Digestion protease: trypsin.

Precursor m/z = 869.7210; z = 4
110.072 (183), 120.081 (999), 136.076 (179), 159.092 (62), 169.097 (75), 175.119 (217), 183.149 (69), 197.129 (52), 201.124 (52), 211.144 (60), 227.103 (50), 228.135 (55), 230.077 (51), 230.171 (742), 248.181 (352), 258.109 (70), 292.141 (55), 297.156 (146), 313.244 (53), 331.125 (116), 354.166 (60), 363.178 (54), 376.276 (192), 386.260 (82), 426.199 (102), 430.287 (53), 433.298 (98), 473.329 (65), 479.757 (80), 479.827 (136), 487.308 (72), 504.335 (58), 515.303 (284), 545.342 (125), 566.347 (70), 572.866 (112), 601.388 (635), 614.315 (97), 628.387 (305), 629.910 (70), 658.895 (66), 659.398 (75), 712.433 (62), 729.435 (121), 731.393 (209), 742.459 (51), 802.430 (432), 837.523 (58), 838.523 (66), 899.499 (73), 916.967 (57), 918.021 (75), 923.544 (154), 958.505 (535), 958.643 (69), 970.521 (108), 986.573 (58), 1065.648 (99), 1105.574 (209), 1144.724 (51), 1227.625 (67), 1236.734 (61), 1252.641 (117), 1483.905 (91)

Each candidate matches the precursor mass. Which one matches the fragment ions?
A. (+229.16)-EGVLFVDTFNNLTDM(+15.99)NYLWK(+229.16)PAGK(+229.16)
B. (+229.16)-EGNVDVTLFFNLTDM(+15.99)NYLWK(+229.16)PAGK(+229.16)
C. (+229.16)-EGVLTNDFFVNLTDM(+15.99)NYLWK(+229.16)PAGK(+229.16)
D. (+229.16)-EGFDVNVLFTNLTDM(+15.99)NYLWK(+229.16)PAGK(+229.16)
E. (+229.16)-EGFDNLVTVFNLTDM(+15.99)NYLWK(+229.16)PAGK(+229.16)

(C)

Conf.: 99%
Labelled peaks: F immonium at 120.081, Y immonium at 136.076, W immonium at 159.092, internal PA at 169.097, internal NL at 228.135, internal ND at 230.077, cleaved tag at 230.171, internal TND at 331.125, y1 at 376.276, y2 at 433.298, y5^2 at 479.827, a3 at 487.308, y3 at 504.335, b3 at 515.303, y6^2 at 572.866, y4 at 601.388, b4 at 628.387, internal WK(+229.16)PA at 712.433, b5 at 729.435, b7 at 958.505, y5 at 958.643, b8 at 1105.574, y6 at 1144.724, b9 at 1252.641